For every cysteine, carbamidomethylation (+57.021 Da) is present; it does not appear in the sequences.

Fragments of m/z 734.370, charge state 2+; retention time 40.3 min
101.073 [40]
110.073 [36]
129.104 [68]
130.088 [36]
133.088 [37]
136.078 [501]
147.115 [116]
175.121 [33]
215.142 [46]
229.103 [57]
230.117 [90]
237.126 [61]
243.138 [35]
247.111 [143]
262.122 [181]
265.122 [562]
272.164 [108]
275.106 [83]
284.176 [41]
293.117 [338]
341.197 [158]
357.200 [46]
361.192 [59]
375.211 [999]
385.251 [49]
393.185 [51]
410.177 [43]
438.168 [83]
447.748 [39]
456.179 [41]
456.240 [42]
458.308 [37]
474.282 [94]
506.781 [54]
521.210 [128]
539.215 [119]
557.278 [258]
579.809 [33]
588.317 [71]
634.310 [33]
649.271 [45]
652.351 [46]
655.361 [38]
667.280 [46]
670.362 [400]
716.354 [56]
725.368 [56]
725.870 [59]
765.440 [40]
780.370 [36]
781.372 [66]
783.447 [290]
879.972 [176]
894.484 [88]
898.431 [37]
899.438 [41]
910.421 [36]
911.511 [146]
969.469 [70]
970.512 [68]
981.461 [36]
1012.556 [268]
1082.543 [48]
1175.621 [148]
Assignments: 147.115 (y1) | 284.176 (y2) | 341.197 (y3) | 557.278 (y5) | 670.362 (y6) | 783.447 (y7) | 911.511 (y8) | 1012.556 (y9) | 506.781 (y9²⁺) | 1175.621 (y10) | 588.317 (y10²⁺) | 293.117 (b2) | 456.179 (b3) | 129.104 (y1-H2O) | 130.088 (y1-NH3) | 652.351 (y6-H2O) | 765.440 (y7-H2O) | 894.484 (y8-NH3) | 447.748 (y8-NH3²⁺) | 275.106 (b2-H2O) | 438.168 (b3-H2O) | 667.280 (b5-H2O) | 780.370 (b6-H2O) | 265.122 (a2) | 725.368 (prec-H2O²⁺) | 215.142 (int IT) | 230.117 (int TQ) | 393.185 (int YTQ) | 101.073 (immonium Q) | 110.073 (immonium H) | 136.078 (immonium Y) | 725.870 (prec-H2O²⁺+i)
Peptide: EYYTQIITDGHK 99%
Molecular formula: C66H98N16O22
Share of listed intensity explained: 59%
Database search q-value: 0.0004
Neutral mass: 1466.725 Da

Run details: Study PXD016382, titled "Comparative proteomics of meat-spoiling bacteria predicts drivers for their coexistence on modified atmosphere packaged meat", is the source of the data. Sample conditions: material: bacterial cells; medium: meat simulation medium; time: exponential growth phase. The sample was digested using trypsin. Fragment spectra were generated by HCD and measured on Q Exactive HF-X.